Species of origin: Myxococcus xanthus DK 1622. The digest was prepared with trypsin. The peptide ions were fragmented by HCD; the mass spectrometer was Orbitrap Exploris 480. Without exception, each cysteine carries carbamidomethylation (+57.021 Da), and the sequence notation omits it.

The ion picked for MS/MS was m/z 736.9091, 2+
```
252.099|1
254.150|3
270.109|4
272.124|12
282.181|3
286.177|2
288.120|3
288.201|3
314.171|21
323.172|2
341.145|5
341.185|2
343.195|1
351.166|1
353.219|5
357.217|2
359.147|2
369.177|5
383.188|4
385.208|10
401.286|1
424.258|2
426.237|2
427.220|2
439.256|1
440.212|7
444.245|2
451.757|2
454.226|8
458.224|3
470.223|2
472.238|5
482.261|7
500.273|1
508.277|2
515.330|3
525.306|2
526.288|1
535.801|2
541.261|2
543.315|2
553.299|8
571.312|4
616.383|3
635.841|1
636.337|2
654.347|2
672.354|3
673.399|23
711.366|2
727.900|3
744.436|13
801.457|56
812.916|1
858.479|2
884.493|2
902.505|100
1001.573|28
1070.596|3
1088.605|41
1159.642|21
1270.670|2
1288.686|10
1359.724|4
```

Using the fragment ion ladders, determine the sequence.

The neutral mass of the precursor (m/z 736.9091, 2+) is 1471.804 Da.

The y ions, taken from the C-terminus, build up from water plus a proton (19.018):
y2 288.201: +269.183 = a gap that could be L/I + R
y3 401.286: +113.085 = L/I
y4 515.330: +114.044 = N
y5 616.383: +101.053 = T
y6 673.399: +57.016 = G
y7 744.436: +71.037 = A
y8 801.457: +57.021 = G
y9 902.505: +101.048 = T
y10 1001.573: +99.068 = V
y11 1088.605: +87.032 = S
y12 1159.642: +71.037 = A
y13 1288.686: +129.044 = E
y14 1359.724: +71.038 = A
Step from the last y ion to MH+: 113.09 = L/I

b series, read from the N-terminus, beginning at a proton (1.007):
b? 314.171: +313.164 = unidentified residues
b? 385.208: +71.037 = A
b? 472.238: +87.030 = S
b? 571.312: +99.074 = V
b? 672.354: +101.042 = T

Result: LAEASVTGAGTNL[269.183], incomplete where a mass is shown. L stands for leucine or isoleucine, which have the same mass.

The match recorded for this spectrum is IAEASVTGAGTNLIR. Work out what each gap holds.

269.183 = IR (calculated 269.185)
Total: 1471.799 Da calculated, 1471.804 Da from the precursor.

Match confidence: high, 99%
Fragment ions: 270.109 (int. EAS-H2O) | 272.124 (int. AEA) | 286.177 (a3+) | 288.120 (int. EAS) | 288.201 (y2+) | 314.171 (b3+) | 385.208 (b4+) | 401.286 (y3+) | 444.245 (a5+) | 451.757 (y9++) | 454.226 (b5-H2O+) | 472.238 (b5+) | 515.330 (y4+) | 535.801 (y11-H2O++) | 543.315 (a6+) | 553.299 (b6-H2O+) | 571.312 (b6+) | 616.383 (y5+) | 635.841 (y13-H2O++) | 636.337 (y13-NH3++) | 654.347 (b7-H2O+) | 672.354 (b7+) | 673.399 (y6+) | 711.366 (b8-H2O+) | 727.900 (precursor-H2O++) | 744.436 (y7+) | 801.457 (y8+) | 884.493 (y9-H2O+) | 902.505 (y9+) | 1001.573 (y10+) | 1070.596 (y11-H2O+) | 1088.605 (y11+) | 1159.642 (y12+) | 1270.670 (y13-H2O+) | 1288.686 (y13+) | 1359.724 (y14+)